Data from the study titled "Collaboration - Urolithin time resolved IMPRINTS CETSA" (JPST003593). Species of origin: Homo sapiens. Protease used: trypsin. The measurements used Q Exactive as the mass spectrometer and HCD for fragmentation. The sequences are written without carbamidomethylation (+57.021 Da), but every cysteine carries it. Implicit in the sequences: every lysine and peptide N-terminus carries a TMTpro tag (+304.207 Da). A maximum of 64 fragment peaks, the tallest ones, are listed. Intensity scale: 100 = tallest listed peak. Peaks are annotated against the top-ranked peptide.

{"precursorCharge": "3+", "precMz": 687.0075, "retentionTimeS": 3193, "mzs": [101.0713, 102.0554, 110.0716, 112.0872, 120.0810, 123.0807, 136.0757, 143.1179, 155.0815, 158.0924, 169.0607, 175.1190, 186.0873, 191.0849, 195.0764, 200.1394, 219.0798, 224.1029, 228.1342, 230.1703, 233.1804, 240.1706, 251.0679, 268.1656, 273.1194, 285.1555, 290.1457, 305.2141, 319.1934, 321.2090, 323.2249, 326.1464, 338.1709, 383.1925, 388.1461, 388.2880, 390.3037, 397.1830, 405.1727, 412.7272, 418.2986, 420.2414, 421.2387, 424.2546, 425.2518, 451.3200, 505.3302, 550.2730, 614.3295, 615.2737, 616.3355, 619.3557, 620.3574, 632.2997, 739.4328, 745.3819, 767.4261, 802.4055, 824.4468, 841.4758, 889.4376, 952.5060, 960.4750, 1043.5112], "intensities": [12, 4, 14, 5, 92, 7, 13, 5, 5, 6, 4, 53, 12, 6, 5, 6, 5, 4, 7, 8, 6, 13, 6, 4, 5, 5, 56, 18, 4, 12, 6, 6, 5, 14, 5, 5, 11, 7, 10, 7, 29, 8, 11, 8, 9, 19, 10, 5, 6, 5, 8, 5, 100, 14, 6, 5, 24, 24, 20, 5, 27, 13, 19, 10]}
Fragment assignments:
620.36 b3
120.08 imm F
290.15 y2
175.12 y1
418.30 b1
889.44 y8
767.43 b4
802.41 y7
824.45 b5
960.48 y9
305.21 tag ion
632.30 y5
952.51 b6
101.07 imm Q
186.09 GQ internal
390.30 a1
505.33 b2
405.17 y3
1043.51 y10-CH4SO
228.13 LN internal
191.08 M[Oxidation]A-CO internal
739.43 a4
158.09 y1-NH3
200.14 LN-CO internal
745.38 y6
112.09 imm R-NH3
273.12 y2-NH3
615.27 y5-NH3
388.15 y3-NH3
219.08 M[Oxidation]A internal
285.16 GLN internal
Peptide candidates:
- ISDFGQM[Oxidation]ASGLNIDDR 99%
Modifications: oxidation on M7
Molecular formula: C80[13C]7H140N22[15N]2O31S
Calculated monoisotopic mass: 2058.0013 Da
Precursor mass error: -0.3 ppm
Explained intensity: 71%
Taxon: Homo sapiens
Observed mass: 2058.001 Da